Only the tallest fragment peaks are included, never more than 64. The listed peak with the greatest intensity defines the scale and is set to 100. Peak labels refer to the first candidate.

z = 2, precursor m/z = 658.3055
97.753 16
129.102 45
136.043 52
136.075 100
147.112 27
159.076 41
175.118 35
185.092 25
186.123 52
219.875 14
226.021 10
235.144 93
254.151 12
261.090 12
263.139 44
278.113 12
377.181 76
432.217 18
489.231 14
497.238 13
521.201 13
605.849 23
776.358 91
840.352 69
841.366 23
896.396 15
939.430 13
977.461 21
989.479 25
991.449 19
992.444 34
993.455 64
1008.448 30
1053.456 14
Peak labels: 129.102 y1-H2O, 136.075 Imm-Y, 147.112 y1, 235.144 a2, 263.139 b2, 278.113 YN internal, 377.181 b3, 776.358 b7, 840.352 y7, 939.430 y8, 1053.456 y9
Possible peptides: {"VYNVGQDM(ox)M(ox)VK": "99%"}
Modified residues: oxidation on M8 and oxidation on M9
Formula: C55H90N14O19S2
Intensity explained: 50%
Bonds covered: 5 of 10
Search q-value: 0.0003

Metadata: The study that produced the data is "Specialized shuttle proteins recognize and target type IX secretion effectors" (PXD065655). The origin of the sample is Flavobacterium johnsoniae. Sample conditions: strain: CJ1827 (streptomycin-resistant derivative of ATCC 17061); material: cell lysate; medium: Casitone Yeast Extract (CYE); extract: anti-GFP co-immunoprecipitation after DSSO cross-linking. Peptides were produced with trypsin as the protease. The instrument was Q Exactive Plus. Charge deconvolution was applied to those fragments whose charge was readable.